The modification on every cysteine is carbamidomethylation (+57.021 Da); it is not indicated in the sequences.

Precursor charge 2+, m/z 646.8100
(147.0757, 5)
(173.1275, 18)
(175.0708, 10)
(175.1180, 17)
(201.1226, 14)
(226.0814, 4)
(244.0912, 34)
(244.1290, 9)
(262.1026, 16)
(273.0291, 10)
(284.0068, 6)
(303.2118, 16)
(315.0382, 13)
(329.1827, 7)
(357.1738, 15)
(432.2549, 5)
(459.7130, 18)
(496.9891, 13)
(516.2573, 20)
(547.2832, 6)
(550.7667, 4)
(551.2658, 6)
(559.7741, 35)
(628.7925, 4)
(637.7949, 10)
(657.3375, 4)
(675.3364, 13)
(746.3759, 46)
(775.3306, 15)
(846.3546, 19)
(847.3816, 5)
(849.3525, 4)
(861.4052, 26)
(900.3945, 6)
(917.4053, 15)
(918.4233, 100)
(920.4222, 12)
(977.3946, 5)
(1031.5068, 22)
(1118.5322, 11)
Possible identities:
#1 SSSLGDAQDEKR (fairly high, 90%)
Modified residues: none; Chemical formula: C50H85N17O23; Intensity explained: 75%; Protein match: Protein FAM171B (FAM171B, Q6P995); Position in protein: 502-513; Species: Homo sapiens; Neutral mass: 1291.605 Da; Residues the ladder does not order: none
Fragment assignments: 147.0757 a2 | 173.1275 internal-SL-CO | 175.0708 b2 | 175.1180 y1 | 201.1226 internal-SL | 244.0912 b3-H2O | 262.1026 b3 | 303.2118 y2 | 357.1738 b4-H2O | 432.2549 y3 | 459.7130 y8++ | 516.2573 y9++ | 547.2832 y4 | 550.7667 y10-H2O++ | 551.2658 y10-NH3++ | 559.7741 y10++ | 637.7949 p-H2O++ | 675.3364 y5 | 746.3759 y6 | 861.4052 y7 | 918.4233 y8 | 1031.5068 y9 | 1118.5322 y10

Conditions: The sample derives from Homo sapiens. Fragmentation by HCD.